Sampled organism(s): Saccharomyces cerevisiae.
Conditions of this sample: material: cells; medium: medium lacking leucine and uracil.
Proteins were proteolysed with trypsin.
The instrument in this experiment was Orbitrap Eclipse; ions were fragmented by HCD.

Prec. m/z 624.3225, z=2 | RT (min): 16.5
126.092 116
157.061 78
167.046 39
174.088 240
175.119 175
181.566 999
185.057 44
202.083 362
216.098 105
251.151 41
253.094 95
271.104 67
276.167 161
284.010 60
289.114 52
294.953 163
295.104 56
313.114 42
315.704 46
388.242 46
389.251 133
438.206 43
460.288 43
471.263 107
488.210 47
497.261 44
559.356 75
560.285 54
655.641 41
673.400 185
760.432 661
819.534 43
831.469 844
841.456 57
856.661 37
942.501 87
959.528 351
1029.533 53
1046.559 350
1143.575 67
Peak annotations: 175.119 is y1 +R, 276.167 is y2 +T, 389.251 is y3 +L, 559.356 is y4 +K[+42.0106], 673.400 is y5 +N, 760.432 is y6 +S, 831.469 is y7 +A, 959.528 is y8 +Q, 1046.559 is y9 +S, 202.083 is b2 +NS, 289.114 is b3 +S, 488.210 is b5 +QA, 942.501 is y8-17, 471.263 is y8-18^2+, 1029.533 is y9-17, 185.057 is b2-17, 271.104 is b3-18, 174.088 is a2, 216.098 is SQ internal, 126.092 is immonium K(ac)-17
First choice: NSSQASNK[+42.0106]LTR (confidence 99%)
Modified residues: acetylation on K8
Elemental formula: C49H86N18O20
Calculated mass: 1246.6266 Da
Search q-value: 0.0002